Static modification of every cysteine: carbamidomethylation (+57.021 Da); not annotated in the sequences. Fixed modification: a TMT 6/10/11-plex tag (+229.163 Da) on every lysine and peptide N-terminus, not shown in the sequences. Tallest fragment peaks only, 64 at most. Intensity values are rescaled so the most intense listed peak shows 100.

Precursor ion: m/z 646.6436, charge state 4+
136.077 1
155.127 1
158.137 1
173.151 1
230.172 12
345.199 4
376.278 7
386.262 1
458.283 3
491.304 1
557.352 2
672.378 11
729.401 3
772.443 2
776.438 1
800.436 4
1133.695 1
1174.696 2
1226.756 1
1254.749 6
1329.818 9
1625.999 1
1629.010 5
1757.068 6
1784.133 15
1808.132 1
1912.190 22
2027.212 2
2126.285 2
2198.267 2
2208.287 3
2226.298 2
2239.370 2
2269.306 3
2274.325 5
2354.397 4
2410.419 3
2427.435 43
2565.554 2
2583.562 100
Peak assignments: 230.172 is intact tag, 345.199 is b1, 376.278 is y1, 458.283 is b2, 491.304 is y2, 557.352 is b3, 672.378 is b4, 729.401 is b5, 772.443 is a6, 776.438 is y5, 800.436 is b6, 1133.695 is y6, 1226.756 is a8, 1254.749 is b8, 1329.818 is y8, 1784.133 is y10, 1808.132 is b11, 1912.190 is y12, 2027.212 is y13, 2126.285 is y14, 2208.287 is b15, 2239.370 is y15, 2583.562 is prec
Likeliest peptide: DLVDGAPKPVKEGVDK
Reliability: near certain, 99%
Calculated monoisotopic mass: 2582.5455 Da
Mass error: -0.1 ppm
Explained intensity: 72%
Backbone bonds with an ion: 11 of 15
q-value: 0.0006
Source protein: Large ribosomal subunit protein bL12 (rplL, Q0K605)
Neutral mass: 2582.545 Da

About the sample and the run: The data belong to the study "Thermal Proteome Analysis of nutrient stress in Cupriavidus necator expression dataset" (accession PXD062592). The sample under study is from Cupriavidus necator H16. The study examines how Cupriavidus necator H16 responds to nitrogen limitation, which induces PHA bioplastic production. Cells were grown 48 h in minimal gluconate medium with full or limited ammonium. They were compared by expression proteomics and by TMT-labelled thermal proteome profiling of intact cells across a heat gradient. The sample: strain: H16; material: cells. The protease used was trypsin. The mass spectrometer was Q Exactive. Fragment m/z values are singly charged equivalents where a charge could be assigned, and as recorded otherwise.